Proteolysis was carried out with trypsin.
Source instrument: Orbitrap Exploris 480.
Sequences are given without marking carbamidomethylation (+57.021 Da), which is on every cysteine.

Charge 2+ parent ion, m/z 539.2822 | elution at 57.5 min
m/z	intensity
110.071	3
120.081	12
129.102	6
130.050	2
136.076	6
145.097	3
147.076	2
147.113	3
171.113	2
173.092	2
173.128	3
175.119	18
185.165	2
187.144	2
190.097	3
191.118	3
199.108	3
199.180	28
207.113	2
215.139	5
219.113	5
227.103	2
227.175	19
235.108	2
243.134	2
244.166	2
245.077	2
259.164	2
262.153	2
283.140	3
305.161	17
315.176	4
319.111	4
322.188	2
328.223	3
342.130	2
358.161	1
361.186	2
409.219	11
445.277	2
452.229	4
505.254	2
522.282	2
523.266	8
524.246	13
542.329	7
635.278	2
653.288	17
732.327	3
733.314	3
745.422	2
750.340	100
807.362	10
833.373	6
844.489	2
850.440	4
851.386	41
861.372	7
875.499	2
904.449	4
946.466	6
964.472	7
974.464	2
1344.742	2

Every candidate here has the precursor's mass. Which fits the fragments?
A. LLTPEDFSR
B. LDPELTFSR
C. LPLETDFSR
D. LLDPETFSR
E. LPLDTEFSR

A, peptide LLTPEDFSR.

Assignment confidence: very high
Fragment ions: 175.119 (y1), 262.153 (y2), 409.219 (y3), 524.246 (y4), 653.288 (y5), 750.340 (y6), 851.386 (y7), 964.472 (y8), 227.175 (b2), 328.223 (b3), 635.278 (y5-H2O), 732.327 (y6-H2O), 733.314 (y6-NH3), 833.373 (y7-H2O), 946.466 (y8-H2O), 199.180 (a2), 171.113 (int(TP-CO)), 187.144 (int(LT-CO)), 199.108 (int(TP)), 207.113 (int(FS-CO)), 215.139 (int(LT)), 227.103 (int(PE)), 235.108 (int(FS)), 245.077 (int(ED)), 342.130 (int(PED)), 120.081 (immonium F)